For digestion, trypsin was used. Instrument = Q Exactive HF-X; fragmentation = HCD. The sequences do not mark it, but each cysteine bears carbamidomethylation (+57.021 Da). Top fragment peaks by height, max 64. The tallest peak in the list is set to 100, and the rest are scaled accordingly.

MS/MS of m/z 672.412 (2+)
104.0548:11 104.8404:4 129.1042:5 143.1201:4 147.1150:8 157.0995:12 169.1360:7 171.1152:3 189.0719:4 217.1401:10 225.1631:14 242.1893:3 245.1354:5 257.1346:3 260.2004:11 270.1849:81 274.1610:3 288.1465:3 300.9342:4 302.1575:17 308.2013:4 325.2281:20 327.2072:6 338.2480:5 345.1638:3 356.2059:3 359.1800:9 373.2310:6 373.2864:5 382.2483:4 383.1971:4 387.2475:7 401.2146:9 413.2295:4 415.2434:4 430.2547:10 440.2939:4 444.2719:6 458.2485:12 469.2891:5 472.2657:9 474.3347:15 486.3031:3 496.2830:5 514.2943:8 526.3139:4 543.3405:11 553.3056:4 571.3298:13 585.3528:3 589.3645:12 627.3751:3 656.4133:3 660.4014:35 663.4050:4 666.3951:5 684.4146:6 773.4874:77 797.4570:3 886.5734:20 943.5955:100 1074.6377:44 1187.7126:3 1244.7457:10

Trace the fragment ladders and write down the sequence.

Precursor record: m/z 672.412 | charge 2+ | neutral mass 1342.809 Da.

With water plus a proton (19.018) as the starting point, the y ladder from the C-terminus reads:
y1 147.1150: +128.0972 = K
y2 260.2004: +113.0854 = L/I
y3 373.2864: +113.0860 = L/I
y4 474.3347: +101.0483 = T
y5 589.3645: +115.0298 = D
y6 660.4014: +71.0369 = A
y7 773.4874: +113.0860 = L/I
y8 886.5734: +113.0860 = L/I
y9 943.5955: +57.0221 = G
y10 1074.6377: +131.0422 = M
y11 1187.7126: +113.0749 = L/I
y12 1244.7457: +57.0331 = G
From the last y ion up to MH+: 99.07 = V

The b series is read from the N-terminus and starts from a proton (1.007):
b(n) 157.0995: +156.0922 = a gap that may be R, or G + V (this step gives no order)
b(n) 270.1849: +113.0854 = L/I
b(n) 458.2485: +188.0636 = a gap that may be G + M, or S + T (this step gives no order)
b(n) 571.3298: +113.0813 = L/I
b(n) 684.4146: +113.0848 = L/I

Answer: the peptide is VGLMGIIADTILK, with calculated mass 1342.789 Da. The steps do not tell L from I, so the letters chosen there are not shown by the ladders.

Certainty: very high, 99%
Peak annotations:
* 104.0548 = imm(M)
* 129.1042 = a2
* 143.1201 = internal-GL-28
* 147.1150 = y1
* 157.0995 = b2
* 171.1152 = internal-GL
* 189.0719 = internal-MG
* 217.1401 = internal-LM-28
* 242.1893 = a3
* 245.1354 = internal-LM
* 260.2004 = y2
* 270.1849 = b3
* 302.1575 = internal-GLM
* 359.1800 = internal-GLMG
* 373.2864 = y3
* 387.2475 = y7^2
* 415.2434 = internal-LMGI
* 430.2547 = a5
* 458.2485 = b5
* 474.3347 = y4
* 543.3405 = a6
* 571.3298 = b6
* 589.3645 = y5
* 660.4014 = y6
* 663.4050 = precursor-18^2
* 684.4146 = b7
* 773.4874 = y7
* 886.5734 = y8
* 943.5955 = y9
* 1074.6377 = y10
* 1187.7126 = y11
* 1244.7457 = y12